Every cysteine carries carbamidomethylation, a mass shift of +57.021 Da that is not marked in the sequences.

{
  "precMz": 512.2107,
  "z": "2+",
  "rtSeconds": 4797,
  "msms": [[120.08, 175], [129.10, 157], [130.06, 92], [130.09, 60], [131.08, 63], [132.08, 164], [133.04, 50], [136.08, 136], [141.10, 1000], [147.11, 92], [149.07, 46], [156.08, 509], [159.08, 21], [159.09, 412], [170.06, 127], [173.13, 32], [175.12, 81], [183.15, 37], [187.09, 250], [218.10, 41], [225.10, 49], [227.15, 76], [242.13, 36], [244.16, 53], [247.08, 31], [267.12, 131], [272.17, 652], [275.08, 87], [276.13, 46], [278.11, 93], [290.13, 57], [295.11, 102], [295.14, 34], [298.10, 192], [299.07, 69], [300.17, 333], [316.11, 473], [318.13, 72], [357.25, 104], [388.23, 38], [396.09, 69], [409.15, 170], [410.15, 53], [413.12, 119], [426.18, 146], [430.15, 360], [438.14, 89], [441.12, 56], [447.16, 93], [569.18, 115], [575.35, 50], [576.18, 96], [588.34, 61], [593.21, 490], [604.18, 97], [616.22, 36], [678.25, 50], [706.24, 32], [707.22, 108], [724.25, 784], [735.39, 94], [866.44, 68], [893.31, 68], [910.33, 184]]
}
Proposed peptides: {"IWMYNCH": 0.99}
Monoisotopic mass: 1022.4102 Da; Error: -3.3 ppm; Matched intensity: 61%; Bond coverage: 6 of 6; Source protein: Lysyl oxidase homolog 2 (LOXL2, Q9Y4K0); Position in protein: 741-747; Species: Homo sapiens
Fragment ions: imm C(cam) = 133.04, imm Y = 136.08, y1 = 156.08, imm W = 159.09, int NC-28 = 247.08, int MY-28 = 267.12, a2 = 272.17, int NC = 275.08, int YN = 278.11, int WM-28 = 290.13, int MY = 295.11, y2-18 = 298.10, b2 = 300.17, y2 = 316.11, int WM = 318.13, int MYN = 409.15, y3-17 = 413.12, y3 = 430.15, int YNC = 438.14, y6-17^2 = 447.16, int MYNC = 569.18, y4-17 = 576.18, y4 = 593.21, y5-17 = 707.22, y5 = 724.25, y6 = 910.33

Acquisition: The sample was prepared from Homo sapiens. Recorded for this sample: material: conditioned medium (secretome); treatment: normoxia (21% oxygen); time: 24 h; medium: serum-free DMEM; method: SILAC (heavy R10/K8 and light R0/K0, mixed 1:1); silac mix: bone tropic heavy, parental light. Fragmentation used: HCD.